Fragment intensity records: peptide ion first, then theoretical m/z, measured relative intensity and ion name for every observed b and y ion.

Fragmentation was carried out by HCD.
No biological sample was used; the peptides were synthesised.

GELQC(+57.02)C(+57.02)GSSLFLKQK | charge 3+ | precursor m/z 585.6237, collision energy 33
147.113	27	y(1)
187.071	88	b(2)
275.171	36	y(2)
300.155	22	b(3)
332.213	7	y(5)²⁺
388.755	3	y(6)²⁺
403.266	51	y(3)
428.214	3	b(4)
432.271	4	y(7)²⁺
475.787	6	y(8)²⁺
504.298	15	y(9)²⁺
516.350	47	y(4)
584.313	35	y(10)²⁺
663.419	58	y(5)
664.328	100	y(11)²⁺
728.358	20	y(12)²⁺
776.503	15	y(6)
784.900	22	y(13)²⁺
863.535	24	y(7)
950.567	15	y(8)
1007.588	43	y(9)
1167.619	21	y(10)
1327.650	14	y(11)

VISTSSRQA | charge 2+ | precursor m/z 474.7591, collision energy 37
213.160	12	b(2)
218.114	3	y(2)
300.192	1	b(3)
374.215	2	y(3)
461.247	5	y(4)
548.279	13	y(5)
649.326	14	y(6)
736.358	100	y(7)
849.442	8	y(8)

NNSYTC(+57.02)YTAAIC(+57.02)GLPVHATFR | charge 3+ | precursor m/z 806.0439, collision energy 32
175.119	13	y(1)
229.093	37	b(2)
316.125	15	b(3)
316.169	5	y(5)²⁺
414.230	10	y(7)²⁺
423.235	4	y(3)
494.272	13	y(4)
579.298	9	y(10)²⁺
631.331	20	y(5)
671.358	10	y(12)²⁺
706.877	5	y(13)²⁺
757.401	17	y(14)²⁺
827.452	100	y(7)
838.932	3	y(15)²⁺
918.948	9	y(16)²⁺
940.536	7	y(8)
969.472	11	y(17)²⁺
997.558	29	y(9)
1051.003	4	y(18)²⁺
1094.519	8	y(19)²⁺
1157.588	59	y(10)
1270.672	20	y(11)
1341.710	16	y(12)
1412.747	13	y(13)
1513.794	5	y(14)

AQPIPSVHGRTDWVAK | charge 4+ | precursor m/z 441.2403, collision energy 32
147.113	11	y(1)
159.113	1	y(3)²⁺
200.103	23	b(2)
218.150	16	y(2)
297.156	1	b(3)
317.218	3	y(3)
357.189	1	y(9)³⁺
390.212	1	y(10)³⁺
410.240	1	b(4)
419.223	2	y(11)³⁺
444.240	1	b(9)²⁺
451.574	22	y(12)³⁺
466.751	2	y(8)²⁺
489.269	1	y(13)³⁺
503.298	7	y(4)
507.293	1	b(5)
521.619	1	y(14)³⁺
522.291	1	b(10)²⁺
535.281	10	y(9)²⁺
584.815	6	y(10)²⁺
618.325	1	y(5)
628.331	13	y(11)²⁺
630.328	1	b(12)²⁺
676.857	100	y(12)²⁺
733.399	3	y(13)²⁺
932.495	4	y(8)
1069.554	4	y(9)
1255.654	1	y(11)

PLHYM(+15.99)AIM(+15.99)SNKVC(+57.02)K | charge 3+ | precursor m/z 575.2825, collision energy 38
136.075	78	Imm-Y
147.113	100	y(1)
307.143	38	y(2)
329.655	31	b(5)²⁺
348.203	23	b(3)
365.173	14	b(6)²⁺
368.195	16	y(6)²⁺
406.212	25	y(3)
511.266	15	b(4)
648.350	13	y(5)
658.302	14	b(5)
729.339	31	b(6)
735.382	24	y(6)

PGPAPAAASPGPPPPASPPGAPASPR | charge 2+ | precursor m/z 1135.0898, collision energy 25
252.134	4	b(3)
272.172	10	y(2)
323.171	25	b(4)
359.204	6	y(3)
491.261	16	b(6)
527.294	27	y(5)
562.298	23	b(7)
633.336	47	b(8)
698.373	7	y(15)²⁺
720.367	100	b(9)
752.405	6	y(8)
775.410	15	y(17)²⁺
817.420	8	b(10)
818.926	6	y(18)²⁺
849.458	63	y(9)
874.442	21	b(11)
936.490	12	y(10)
971.495	11	b(12)
974.008	86	y(22)²⁺
1058.053	43	y(24)²⁺
1068.547	6	b(13)
1086.563	13	y(25)²⁺
1104.580	8	y(12)
1201.632	12	y(13)
1298.685	15	y(14)
1333.690	7	b(16)
1395.738	32	y(15)
1420.722	27	b(17)
1452.759	12	y(16)
1549.812	98	y(17)
1636.844	31	y(18)
1707.881	11	y(19)
1742.886	7	b(21)
1778.918	8	y(20)

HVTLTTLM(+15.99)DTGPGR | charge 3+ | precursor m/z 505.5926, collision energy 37
165.100	5	y(3)²⁺
175.119	14	y(1)
232.140	5	y(2)
237.135	65	b(2)
244.135	3	y(5)²⁺
329.193	21	y(3)
338.182	22	b(3)
386.215	60	y(4)
451.266	16	b(4)
487.262	100	y(5)
552.314	10	b(5)
602.289	72	y(6)
653.362	20	b(6)
749.325	27	y(7)
766.446	6	b(7)

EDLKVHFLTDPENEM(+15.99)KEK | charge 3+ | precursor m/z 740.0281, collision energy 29
147.113	7	y(1)
245.077	16	b(2)
276.155	4	y(2)
358.161	4	b(3)
361.695	4	b(6)²⁺
397.689	3	y(6)²⁺
404.250	4	y(3)
435.229	10	b(7)²⁺
462.211	1	y(7)²⁺
486.256	2	b(4)
491.771	6	b(8)²⁺
510.737	100	y(8)²⁺
542.295	5	b(9)²⁺
551.286	6	y(4)
568.250	5	y(9)²⁺
585.324	6	b(5)
599.809	29	b(10)²⁺
618.774	5	y(10)²⁺
648.335	1	b(11)²⁺
675.316	5	y(11)²⁺
680.328	3	y(5)
712.856	2	b(12)²⁺
722.383	14	b(6)
748.851	5	y(12)²⁺
769.878	1	b(13)²⁺
794.371	10	y(6)
817.380	10	y(13)²⁺
834.399	1	b(14)²⁺
866.914	5	y(14)²⁺
869.452	7	b(7)
923.414	4	y(7)
930.962	3	y(15)²⁺
982.536	3	b(8)
987.504	1	y(16)²⁺
1020.467	32	y(8)
1036.486	1	b(17)²⁺
1083.583	2	b(9)
1135.494	7	y(9)
1198.610	13	b(10)
1236.541	8	y(10)
1349.625	2	y(11)
1424.706	1	b(12)
1496.694	1	y(12)

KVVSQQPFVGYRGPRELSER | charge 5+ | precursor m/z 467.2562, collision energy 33
175.119	12	y(1)
228.171	2	b(2)
271.668	2	b(5)²⁺
304.162	1	y(2)
315.170	2	y(8)³⁺
327.239	8	b(3)
335.698	1	b(6)²⁺
391.194	1	y(3)
414.271	4	b(4)
421.558	1	y(10)³⁺
440.565	6	y(11)³⁺
443.741	1	y(7)²⁺
472.251	2	y(8)²⁺
473.588	11	y(12)³⁺
504.278	2	y(4)
507.293	1	b(9)²⁺
522.611	16	y(13)³⁺
542.330	7	b(5)
550.302	1	y(9)²⁺
554.962	100	y(14)³⁺
597.648	2	y(15)³⁺
631.834	1	y(10)²⁺
633.320	1	y(5)
640.334	1	y(16)³⁺
660.344	1	y(11)²⁺
670.388	1	b(6)
702.368	2	y(18)³⁺
709.879	2	y(12)²⁺
783.413	1	y(13)²⁺

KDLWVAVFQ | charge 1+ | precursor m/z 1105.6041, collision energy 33
147.076	13	y(1)
244.129	40	b(2)
294.145	24	y(2)
357.213	29	b(3)
393.213	3	y(3)
464.250	3	y(4)
543.293	41	b(4)
563.319	3	y(5)
642.361	79	b(5)
713.398	100	b(6)
749.398	2	y(6)
812.466	90	b(7)
959.535	25	b(8)